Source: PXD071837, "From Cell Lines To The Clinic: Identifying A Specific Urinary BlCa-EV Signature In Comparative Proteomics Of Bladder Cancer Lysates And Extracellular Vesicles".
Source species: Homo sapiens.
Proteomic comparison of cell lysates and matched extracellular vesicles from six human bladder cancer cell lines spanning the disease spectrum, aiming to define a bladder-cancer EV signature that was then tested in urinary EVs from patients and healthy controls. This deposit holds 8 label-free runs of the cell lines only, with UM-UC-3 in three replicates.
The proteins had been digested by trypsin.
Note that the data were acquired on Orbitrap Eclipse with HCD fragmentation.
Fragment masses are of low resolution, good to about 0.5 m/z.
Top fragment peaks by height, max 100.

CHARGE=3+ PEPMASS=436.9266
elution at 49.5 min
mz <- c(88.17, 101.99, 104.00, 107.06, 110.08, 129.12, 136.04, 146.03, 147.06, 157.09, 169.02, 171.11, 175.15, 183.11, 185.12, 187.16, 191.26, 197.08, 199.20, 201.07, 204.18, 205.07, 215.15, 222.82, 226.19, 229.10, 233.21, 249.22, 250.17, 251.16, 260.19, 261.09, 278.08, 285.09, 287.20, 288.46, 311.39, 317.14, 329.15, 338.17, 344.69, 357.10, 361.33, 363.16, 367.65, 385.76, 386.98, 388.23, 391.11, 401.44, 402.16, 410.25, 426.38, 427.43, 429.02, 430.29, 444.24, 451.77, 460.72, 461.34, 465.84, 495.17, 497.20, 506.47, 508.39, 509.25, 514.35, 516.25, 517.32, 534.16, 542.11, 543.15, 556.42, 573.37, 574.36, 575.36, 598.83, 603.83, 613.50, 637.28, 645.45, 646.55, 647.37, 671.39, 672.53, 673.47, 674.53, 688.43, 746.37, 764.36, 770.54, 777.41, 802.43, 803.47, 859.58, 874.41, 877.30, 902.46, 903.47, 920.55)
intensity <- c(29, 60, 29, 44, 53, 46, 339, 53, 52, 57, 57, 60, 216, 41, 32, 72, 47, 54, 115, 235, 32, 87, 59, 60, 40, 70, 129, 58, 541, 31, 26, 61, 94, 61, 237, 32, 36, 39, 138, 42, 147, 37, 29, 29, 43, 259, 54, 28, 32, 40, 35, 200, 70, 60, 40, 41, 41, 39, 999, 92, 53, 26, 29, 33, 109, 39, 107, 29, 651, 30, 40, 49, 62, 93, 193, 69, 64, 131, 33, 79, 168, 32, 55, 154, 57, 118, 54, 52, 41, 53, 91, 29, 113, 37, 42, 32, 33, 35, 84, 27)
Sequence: SSTLILPHATLR
Estimated confidence: about even
Neutral mass: 1307.758 Da
Explained peaks:
- 110.08: imm(H)
- 175.15: y(1) or b(2)
- 460.72: y(8)++ or b(9)++
- 508.39: y(9)-H2O++
- 517.32: y(9)++